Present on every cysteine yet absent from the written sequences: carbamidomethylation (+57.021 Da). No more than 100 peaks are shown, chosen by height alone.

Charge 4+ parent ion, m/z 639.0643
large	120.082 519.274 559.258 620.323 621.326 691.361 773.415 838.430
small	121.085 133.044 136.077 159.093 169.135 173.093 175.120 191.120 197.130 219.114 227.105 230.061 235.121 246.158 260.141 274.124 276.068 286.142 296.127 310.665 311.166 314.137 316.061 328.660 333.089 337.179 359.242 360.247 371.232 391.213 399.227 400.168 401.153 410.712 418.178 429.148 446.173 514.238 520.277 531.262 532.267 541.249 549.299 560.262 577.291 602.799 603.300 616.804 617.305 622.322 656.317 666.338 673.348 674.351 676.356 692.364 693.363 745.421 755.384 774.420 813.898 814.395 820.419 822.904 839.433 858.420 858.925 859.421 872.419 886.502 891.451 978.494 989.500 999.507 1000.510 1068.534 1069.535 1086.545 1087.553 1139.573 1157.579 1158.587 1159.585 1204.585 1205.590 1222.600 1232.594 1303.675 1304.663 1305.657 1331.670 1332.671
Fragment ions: Imm-F = 120.08, Imm-F 13C = 121.09, a1 = 133.04, Imm-W = 159.09, PV-CO internal = 169.14, AT internal = 173.09, y1 = 175.12, AF-CO internal = 191.12, PV internal = 197.13, AF internal = 219.11, PE internal = 227.11, PH internal = 235.12, y2 = 246.16, y4++ = 260.14, CL internal = 274.12, b2 = 276.07, N[+0.9840]GL internal = 286.14, PES-H2O internal = 296.13, y5++ = 310.67, y5++ 13C = 311.17, PES internal = 314.14, b3-NH3 = 316.06, b3 = 333.09, y6-H2O++ = 337.18, y3 = 359.24, y3 13C = 360.25, GPHV internal = 391.21, N[+0.9840]GLL internal = 399.23, y7-H2O++ = 410.71, a4 = 418.18, b4-NH3 = 429.15, b4 = 446.17, y4 = 519.27, y4 13C = 520.28, a5 = 531.26, a5 13C = 532.27, b5-H2O = 541.25, b5 = 559.26, b5 13C = 560.26, y11-H2O++ = 602.80, y5-NH3 = 603.30, b11++ = 616.80, b11++ 13C = 617.31, y5 = 620.32, y5 13C = 621.33, b6 = 656.32, b12++ = 666.34, y6-H2O = 673.35, PVWGPH internal = 674.35, y6 = 691.36, y6 13C = 692.36, y6 13C2 = 693.36, b7 = 755.38, b15-H2O++ = 813.90, b15-H2O++ 13C = 814.40, y7-H2O = 820.42, b15++ = 822.90, y7 = 838.43, y7 13C = 839.43, b16++ = 858.42, b16++ 13C = 858.93, b16++ 13C2 = 859.42, y8-H2O = 891.45, y9-H2O = 978.49, y18-NH3++ = 989.50, y11-H2O = 1204.59, y11-H2O 13C = 1205.59, y11 = 1222.60, b11 = 1232.59, a12 = 1303.68, b12 = 1331.67, b12 13C = 1332.67
Putative IDs: {"CN[+0.9840]GLLPVWGPHVPESAFATCLAR": 0.99}
PTMs: deamidation on N2 | Molecular formula: C114H173N31O32S2 | Calculated mass: 2552.2304 Da | Precursor mass error: -0.9 ppm | Bond coverage: 16 of 22

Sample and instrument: Proteins were subjected to digestion with trypsin. Which instrument and fragmentation? Orbitrap Exploris 480 and HCD.